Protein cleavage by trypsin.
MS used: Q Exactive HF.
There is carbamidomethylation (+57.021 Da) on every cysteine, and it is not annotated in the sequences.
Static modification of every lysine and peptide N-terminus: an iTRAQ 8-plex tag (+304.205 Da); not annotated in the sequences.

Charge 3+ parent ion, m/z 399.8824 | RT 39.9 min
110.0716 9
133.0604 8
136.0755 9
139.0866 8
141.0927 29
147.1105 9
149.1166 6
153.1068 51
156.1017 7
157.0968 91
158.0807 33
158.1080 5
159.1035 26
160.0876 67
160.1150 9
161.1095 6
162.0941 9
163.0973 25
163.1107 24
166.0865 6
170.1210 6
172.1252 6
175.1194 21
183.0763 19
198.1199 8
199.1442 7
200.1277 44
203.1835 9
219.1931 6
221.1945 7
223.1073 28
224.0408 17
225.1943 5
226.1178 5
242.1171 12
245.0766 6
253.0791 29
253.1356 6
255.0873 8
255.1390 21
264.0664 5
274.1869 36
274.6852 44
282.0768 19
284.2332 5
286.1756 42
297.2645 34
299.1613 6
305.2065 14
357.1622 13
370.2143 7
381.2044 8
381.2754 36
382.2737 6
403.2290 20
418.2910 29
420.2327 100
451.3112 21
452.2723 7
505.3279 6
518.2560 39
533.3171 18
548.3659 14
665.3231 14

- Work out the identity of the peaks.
  175.1194 is y1+ +R, 274.1869 is y2+ +V, 403.2290 is y3+ +E, 518.2560 is y4+ +D, 665.3231 is y5+ +F, 533.3171 is b2+ +DL, 505.3279 is a2+

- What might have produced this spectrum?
  1. DLFDEVR, near certain, 99%

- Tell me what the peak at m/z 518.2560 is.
  m/z 518.2560: y4+, the last 4 residues (DEVR), charge 1+.

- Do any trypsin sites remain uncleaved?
  No.

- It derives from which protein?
  Serpin 3 (A0A0A0U6U7), residues 325 to 331; number of other genes with the same peptide: 1.